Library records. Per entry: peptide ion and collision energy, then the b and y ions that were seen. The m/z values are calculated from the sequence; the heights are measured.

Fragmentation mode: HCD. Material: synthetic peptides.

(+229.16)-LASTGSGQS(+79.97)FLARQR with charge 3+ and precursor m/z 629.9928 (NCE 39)
175.119	100	y(1)
265.662	16	y(4)^2
303.178	29	y(2)
322.204	17	y(5)^2
343.254	54	b(1)
395.738	38	y(6)^2
414.291	51	b(2)
501.323	41	b(3)
530.316	14	y(4)
602.371	38	b(4)
643.400	7	y(5)
659.393	54	b(5)
746.425	38	b(6)
803.446	29	b(7)
931.505	10	b(8)

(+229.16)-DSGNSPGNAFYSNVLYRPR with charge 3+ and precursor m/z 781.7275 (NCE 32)
175.119	17	y(1)
272.172	50	y(2)
345.197	33	b(1)
584.317	17	y(9)^2
603.294	33	b(4)
690.326	100	b(5)
704.420	17	y(5)
827.428	33	y(14)^2
844.400	17	b(7)
958.443	17	b(8)
999.993	50	y(18)^2
1004.564	17	y(8)
1029.480	33	b(9)
1036.505	17	b(17)^2
1176.548	17	b(10)

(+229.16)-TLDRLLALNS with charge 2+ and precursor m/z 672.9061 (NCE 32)
220.093	14	y(2)
471.303	14	b(6)^2
506.821	29	b(7)^2
559.329	43	b(3)
563.363	43	b(8)^2
620.385	100	b(9)^2
786.483	43	y(7)

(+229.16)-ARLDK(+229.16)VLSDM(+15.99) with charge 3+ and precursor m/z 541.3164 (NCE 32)
166.053	42	y(1)
229.158	8	b(2)^2
281.080	8	y(2)
343.213	100	b(4)^2
368.112	17	y(3)
481.196	8	y(4)
521.842	17	b(5)^2
571.377	25	b(6)^2
627.919	33	b(7)^2
671.435	8	b(8)^2
685.419	17	b(4)
728.948	75	b(9)^2
937.523	17	y(6)

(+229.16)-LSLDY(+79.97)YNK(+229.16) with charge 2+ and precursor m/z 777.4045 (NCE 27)
343.254	100	b(1)
376.276	40	y(1)
430.286	41	b(2)
490.319	15	y(2)
543.370	27	b(3)
606.281	1	y(7)^2
653.382	12	y(3)
658.397	94	b(4)
896.412	52	y(4)
901.427	7	b(5)
1011.439	21	y(5)
1064.490	6	b(6)
1124.523	13	y(6)
1178.533	11	b(7)
1211.555	40	y(7)

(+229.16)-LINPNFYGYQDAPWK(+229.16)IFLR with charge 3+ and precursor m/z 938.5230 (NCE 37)
175.119	26	y(1)
288.203	5	y(2)
343.254	66	b(1)
435.271	10	y(3)
453.310	3	y(5)^2
456.338	48	b(2)
548.355	9	y(4)
570.381	89	b(3)
594.876	22	y(7)^2
630.395	100	y(8)^2
667.434	4	b(4)
687.908	3	y(9)^2
751.938	4	y(10)^2
781.477	34	b(5)
833.469	4	y(11)^2
861.980	9	y(12)^2
905.613	3	y(5)
928.545	22	b(6)
943.512	3	y(13)^2
1017.046	2	y(14)^2
1091.609	10	b(7)
1122.594	11	y(16)^2
1148.630	9	b(8)
1179.615	5	y(17)^2
1188.745	22	y(7)
1259.783	14	y(8)
1311.693	2	b(9)
1374.810	6	y(9)
1502.868	3	y(10)
1554.779	2	b(11)
1722.953	3	y(12)

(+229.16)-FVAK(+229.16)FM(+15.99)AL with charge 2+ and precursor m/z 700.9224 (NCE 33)
377.239	94	b(1)
452.805	81	b(4)^2
476.307	65	b(2)
497.243	4	y(4)
526.339	100	b(5)^2
547.344	34	b(3)
599.857	99	b(6)^2
635.375	81	b(7)^2
854.501	12	y(5)
904.602	8	b(4)
925.538	25	y(6)
1024.606	24	y(7)
1051.670	6	b(5)

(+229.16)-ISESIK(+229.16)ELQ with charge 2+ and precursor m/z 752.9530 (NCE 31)
147.076	6	y(1)
343.254	56	b(1)
430.286	13	b(2)
558.855	30	b(6)^2
559.329	36	b(3)
623.376	87	b(7)^2
646.361	17	b(4)
679.918	100	b(8)^2
746.461	29	y(4)
759.445	23	b(5)
859.545	9	y(5)
946.577	26	y(6)
1075.620	10	y(7)
1162.652	74	y(8)

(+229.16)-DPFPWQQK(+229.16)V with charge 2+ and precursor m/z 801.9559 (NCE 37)
345.197	100	b(1)
442.250	14	b(2)
475.344	16	y(2)
507.800	10	y(6)^2
581.335	2	y(7)^2
589.318	31	b(3)
603.403	19	y(3)
629.861	3	y(8)^2
686.371	3	b(4)
731.461	18	y(4)
743.416	8	b(8)^2
872.450	5	b(5)
917.541	7	y(5)
1000.509	5	b(6)
1014.593	40	y(6)
1128.568	3	b(7)
1161.662	4	y(7)
1258.715	24	y(8)

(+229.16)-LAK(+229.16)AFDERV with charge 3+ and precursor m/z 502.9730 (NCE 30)
274.187	4	y(2)
343.254	1	b(1)
386.278	2	b(3)^2
403.230	45	y(3)
421.797	2	b(4)^2
495.331	3	b(5)^2
552.845	100	b(6)^2
582.832	3	y(8)^2
617.366	7	b(7)^2

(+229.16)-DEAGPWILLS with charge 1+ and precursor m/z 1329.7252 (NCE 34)
345.197	28	b(1)
474.240	41	b(2)
545.277	47	b(3)
602.298	59	b(4)
699.351	20	b(5)
728.434	1	y(6)
885.430	100	b(6)
998.514	87	b(7)
1111.599	57	b(8)
1224.683	19	b(9)

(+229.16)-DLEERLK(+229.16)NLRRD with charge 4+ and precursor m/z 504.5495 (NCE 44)
134.045	2	y(1)
280.169	2	y(4)^2
290.146	13	y(2)
345.197	100	b(1)
436.737	5	b(5)^2
446.247	2	y(3)
448.275	3	b(7)^3
458.281	53	b(2)
476.958	7	y(9)^3
486.289	8	b(8)^3
523.984	5	b(9)^3
557.667	4	y(11)^3
559.331	26	y(4)
572.362	3	y(7)^2
576.017	23	b(10)^3
587.324	68	b(3)
671.908	3	b(7)^2
716.366	12	b(4)

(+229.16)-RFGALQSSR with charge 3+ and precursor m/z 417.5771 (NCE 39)
175.119	100	y(1)
193.639	31	b(1)^2
239.124	2	y(4)^2
262.151	19	y(2)
267.173	2	b(2)^2
295.684	10	b(3)^2
331.203	26	b(4)^2
349.183	75	y(3)
386.271	6	b(1)
387.745	39	b(5)^2
451.774	65	b(6)^2
477.242	87	y(4)
495.290	20	b(7)^2
538.806	16	b(8)^2
590.326	29	y(5)
661.398	12	b(4)
718.384	12	y(7)
774.482	6	b(5)
865.453	13	y(8)
902.541	2	b(6)